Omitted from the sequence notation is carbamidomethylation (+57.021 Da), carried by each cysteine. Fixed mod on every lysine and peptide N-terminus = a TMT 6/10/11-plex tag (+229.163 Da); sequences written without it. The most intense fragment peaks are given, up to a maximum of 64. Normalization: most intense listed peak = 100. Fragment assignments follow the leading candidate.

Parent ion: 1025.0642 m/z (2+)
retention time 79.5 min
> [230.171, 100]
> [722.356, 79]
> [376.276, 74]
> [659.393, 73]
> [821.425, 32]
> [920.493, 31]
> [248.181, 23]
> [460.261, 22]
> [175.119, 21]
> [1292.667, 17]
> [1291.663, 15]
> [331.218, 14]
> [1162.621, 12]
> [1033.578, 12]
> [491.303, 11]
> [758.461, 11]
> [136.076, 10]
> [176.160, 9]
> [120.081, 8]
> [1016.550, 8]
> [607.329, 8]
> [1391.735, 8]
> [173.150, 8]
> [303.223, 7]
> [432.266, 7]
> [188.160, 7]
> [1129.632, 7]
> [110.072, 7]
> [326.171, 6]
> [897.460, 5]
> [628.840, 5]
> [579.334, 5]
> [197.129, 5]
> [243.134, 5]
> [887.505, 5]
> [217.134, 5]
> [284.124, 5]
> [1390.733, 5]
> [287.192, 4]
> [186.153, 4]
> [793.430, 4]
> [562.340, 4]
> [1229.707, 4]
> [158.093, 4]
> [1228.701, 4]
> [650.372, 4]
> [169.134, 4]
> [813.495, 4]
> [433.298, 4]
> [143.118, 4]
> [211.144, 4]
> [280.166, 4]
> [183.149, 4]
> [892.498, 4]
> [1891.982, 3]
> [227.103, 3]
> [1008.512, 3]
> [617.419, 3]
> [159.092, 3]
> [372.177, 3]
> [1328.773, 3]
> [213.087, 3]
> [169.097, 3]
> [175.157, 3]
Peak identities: y1 +K 376.276; y2 +D 491.303; y3 +A 562.340; y4 +P 659.393; y5 +V 758.461; y6 +E 887.505; y7 +E 1016.550; y8 +L 1129.632; y9 +V 1228.701; b1 +T 331.218; b2 +E 460.261; b3 +F 607.329; b4 +D 722.356; b5 +V 821.425; b6 +V 920.493; b7 +L 1033.578; b8 +E 1162.621; b9 +E 1291.663; b10 +V 1390.733; a1 303.223; a2 432.266; a3 579.334; a5 793.430; a6 892.498; PA internal 169.097; VP-28 internal 169.134; VP internal 197.129; LE internal 243.134; PAD internal 284.124; EVP internal 326.171; LEE internal 372.177; immonium F 120.081; tag ion 230.171; y9 M+1 1229.707; b9 M+1 1292.667; b10 M+1 1391.735
Top candidate: TEFDVVLEEVPADK (near certain, 99%)
Molecular formula: C87[13C]8H151N17[15N]2O30 | Calculated mass: 2048.1083 Da | Precursor error: +2.7 ppm | Share of listed intensity explained: 79% | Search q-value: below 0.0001

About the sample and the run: The specimen is from Synechococcus elongatus PCC 7942 = FACHB-805. The sample: strain: PCC 7942. Enzyme used for proteolysis: trypsin. Instrument = Q Exactive HF.